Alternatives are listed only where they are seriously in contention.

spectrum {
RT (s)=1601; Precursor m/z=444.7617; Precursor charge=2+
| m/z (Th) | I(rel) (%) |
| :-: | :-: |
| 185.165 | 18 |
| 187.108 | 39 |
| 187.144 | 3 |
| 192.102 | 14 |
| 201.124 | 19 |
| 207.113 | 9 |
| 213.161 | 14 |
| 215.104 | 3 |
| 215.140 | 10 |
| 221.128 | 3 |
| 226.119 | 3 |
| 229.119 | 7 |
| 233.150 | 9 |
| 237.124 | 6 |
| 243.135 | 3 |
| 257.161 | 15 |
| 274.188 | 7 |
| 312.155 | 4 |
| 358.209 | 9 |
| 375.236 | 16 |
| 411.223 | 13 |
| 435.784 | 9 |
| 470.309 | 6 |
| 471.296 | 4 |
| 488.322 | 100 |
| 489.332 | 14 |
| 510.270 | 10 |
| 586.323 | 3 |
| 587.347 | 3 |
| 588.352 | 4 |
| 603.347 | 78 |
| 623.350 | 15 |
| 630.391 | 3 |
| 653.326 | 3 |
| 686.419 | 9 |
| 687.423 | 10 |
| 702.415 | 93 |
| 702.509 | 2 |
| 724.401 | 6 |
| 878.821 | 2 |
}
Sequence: SVVDLTVR
P(correct): 0.99
PTMs: none
Monoisotopic mass: 887.5076 Da
Precursor mass error: +1.4 ppm
Cleavages seen: 5 of 7
Observed mass: 887.509 Da
Specificity: one end was not made by the enzyme
Order not shown by the fragments: S1-V2, V7-R8
Peak identities:
187.108	b2
187.144	int. LT-28
201.124	int. TV
215.104	int. VD
215.140	int. LT
229.119	int. DL
257.161	y2-17
274.188	y2
358.209	y3-17
375.236	y3
470.309	y4-18
471.296	y4-17
488.322	y4
586.323	y5-17
603.347	y5
702.415	y6

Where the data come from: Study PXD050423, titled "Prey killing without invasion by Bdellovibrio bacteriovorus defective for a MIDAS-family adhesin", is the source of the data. Digest: trypsin. Fragmentation by HCD; spectra measured on Q Exactive.